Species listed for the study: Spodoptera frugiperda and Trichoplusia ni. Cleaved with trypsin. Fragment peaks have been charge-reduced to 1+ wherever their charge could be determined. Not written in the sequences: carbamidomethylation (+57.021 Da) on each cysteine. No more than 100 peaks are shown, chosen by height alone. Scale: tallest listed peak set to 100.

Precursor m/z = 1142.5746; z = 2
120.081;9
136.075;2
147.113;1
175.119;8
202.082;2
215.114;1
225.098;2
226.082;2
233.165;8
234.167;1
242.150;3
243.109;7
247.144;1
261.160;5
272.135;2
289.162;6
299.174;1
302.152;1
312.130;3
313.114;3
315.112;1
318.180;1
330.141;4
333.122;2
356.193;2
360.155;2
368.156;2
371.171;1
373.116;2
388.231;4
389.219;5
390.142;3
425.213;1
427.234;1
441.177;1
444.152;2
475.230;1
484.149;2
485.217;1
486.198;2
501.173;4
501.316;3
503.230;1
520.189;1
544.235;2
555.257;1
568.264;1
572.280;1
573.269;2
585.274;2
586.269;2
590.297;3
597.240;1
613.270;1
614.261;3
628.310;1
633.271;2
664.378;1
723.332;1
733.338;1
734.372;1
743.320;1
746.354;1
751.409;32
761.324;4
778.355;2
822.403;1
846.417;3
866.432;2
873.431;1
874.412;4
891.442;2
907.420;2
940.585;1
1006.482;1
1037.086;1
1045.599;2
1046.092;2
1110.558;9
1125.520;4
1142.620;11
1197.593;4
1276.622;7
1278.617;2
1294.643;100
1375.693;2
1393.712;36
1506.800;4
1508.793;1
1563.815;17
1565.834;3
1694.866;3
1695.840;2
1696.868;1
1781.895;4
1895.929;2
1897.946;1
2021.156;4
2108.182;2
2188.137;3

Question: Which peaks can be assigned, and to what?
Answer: 175.119 is y1 | 289.162 is y2 | 388.231 is y3 | 501.316 is y4 | 664.378 is y5 | 751.409 is y6 | 866.432 is y7 | 1110.558 is y9 | 1197.593 is y10 | 1294.643 is y11 | 1393.712 is y12 | 1506.800 is y13 | 1563.815 is y14 | 1694.866 is y15 | 1781.895 is y16 | 1895.929 is y17 | 261.160 is b2 | 389.219 is b3 | 590.297 is b5 | 778.355 is b7 | 891.442 is b8 | 272.135 is y2-NH3 | 1276.622 is y11-H2O | 1375.693 is y12-H2O | 572.280 is b5-H2O | 573.269 is b5-NH3 | 761.324 is b7-NH3 | 873.431 is b8-H2O | 874.412 is b8-NH3 | 233.165 is a2 | 202.082 is int NS | 215.114 is int QN-CO | 242.150 is int LQ | 243.109 is int QN | 302.152 is int MGI | 312.130 is int QNS-H2O | 315.112 is int NSM-H2O | 330.141 is int QNS | 333.122 is int NSM | 356.193 is int LQN | 360.155 is int PFD | 390.142 is int NSMG | 723.332 is int PFDSYL | 120.081 is immonium F | 136.075 is immonium Y | 234.167 is a2 iso1

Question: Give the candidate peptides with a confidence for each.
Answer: FLQNSMGIVPSPFDSYLVNR
Conf.: high, 99%

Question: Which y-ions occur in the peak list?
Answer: y1, y2, y3, y4, y5, y6, y7, y9, y10, y11, y12, y13, y14, y15, y16 and y17.